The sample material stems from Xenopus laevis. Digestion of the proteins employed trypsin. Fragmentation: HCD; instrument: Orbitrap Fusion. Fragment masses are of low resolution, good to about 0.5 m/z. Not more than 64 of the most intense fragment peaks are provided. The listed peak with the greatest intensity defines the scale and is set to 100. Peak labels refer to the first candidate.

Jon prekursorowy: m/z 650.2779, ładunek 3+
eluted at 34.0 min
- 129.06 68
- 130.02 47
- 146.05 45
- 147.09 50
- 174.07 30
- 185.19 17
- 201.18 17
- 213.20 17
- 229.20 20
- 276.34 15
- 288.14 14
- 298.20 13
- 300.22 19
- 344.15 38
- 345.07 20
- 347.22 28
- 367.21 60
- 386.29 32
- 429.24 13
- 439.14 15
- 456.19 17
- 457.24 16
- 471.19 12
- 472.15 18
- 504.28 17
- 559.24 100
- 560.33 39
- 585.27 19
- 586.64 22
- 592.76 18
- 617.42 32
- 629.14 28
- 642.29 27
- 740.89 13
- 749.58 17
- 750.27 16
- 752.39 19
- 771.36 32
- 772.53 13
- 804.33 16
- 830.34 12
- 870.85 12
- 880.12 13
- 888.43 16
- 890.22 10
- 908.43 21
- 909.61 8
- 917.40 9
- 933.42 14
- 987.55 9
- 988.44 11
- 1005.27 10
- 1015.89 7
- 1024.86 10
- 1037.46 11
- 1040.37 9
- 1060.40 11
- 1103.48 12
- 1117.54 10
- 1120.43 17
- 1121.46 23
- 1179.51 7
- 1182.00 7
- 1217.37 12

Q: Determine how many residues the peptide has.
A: 17 amino acid residues.

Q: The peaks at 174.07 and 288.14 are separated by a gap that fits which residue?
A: The distance between the peaks is 114.07, which fits the residue mass of asparagine (N), 114.04.

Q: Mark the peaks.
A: y1 147.09; y3 347.22; y5 559.24; y7 771.36; y7^2 386.29; y8 908.43; y10 1120.43; y13^2 752.39; y16^2 888.43; y16^3 592.76; b1 174.07; b2 288.14; y1-H2O 129.06; y10-NH3 1103.48; a1 146.05; y11^2 or b11-H2O^2 629.14; y5 M+1 560.33; y7 M+1 772.53; y8 M+1 909.61

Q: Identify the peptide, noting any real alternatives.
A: [+42.0106]-MNGTMDHPDHPDPDSIK [99%]

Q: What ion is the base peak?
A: Assignment for m/z 559.24: y5, i.e. the last 5 residues (PDSIK), charge 1+.

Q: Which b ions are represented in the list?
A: b1 and b2.